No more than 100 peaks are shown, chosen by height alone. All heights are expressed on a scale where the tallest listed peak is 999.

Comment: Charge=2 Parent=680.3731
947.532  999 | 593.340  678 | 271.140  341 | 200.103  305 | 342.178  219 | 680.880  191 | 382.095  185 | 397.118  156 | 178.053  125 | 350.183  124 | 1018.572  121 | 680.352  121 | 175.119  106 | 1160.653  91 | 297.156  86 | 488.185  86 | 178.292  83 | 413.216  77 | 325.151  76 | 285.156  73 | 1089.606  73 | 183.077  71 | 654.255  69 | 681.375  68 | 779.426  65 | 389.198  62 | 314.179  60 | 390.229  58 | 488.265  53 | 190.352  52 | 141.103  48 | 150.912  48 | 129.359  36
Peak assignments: none made
Potential peptides: unidentified
Neutral mass: 1358.732 Da

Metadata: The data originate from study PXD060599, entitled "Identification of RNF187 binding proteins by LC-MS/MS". The sample derives from Homo sapiens. Recorded for this sample: strain: human spermatogonial stem cell line; material: cell lysate immunoprecipitate; treatment: Flag-RNF187 bait (anti-Flag IP); genotype: overexpression of Flag-RNF187; medium: DMEM/F-12 with 10% FBS; extract: anti-Flag immunoprecipitation, in-gel tryptic digest. Proteolysis: trypsin. Mass spectrometer used: Orbitrap Fusion Lumos. Multiply charged fragments may be listed at their singly charged m/z, since the data were charge-deconvoluted.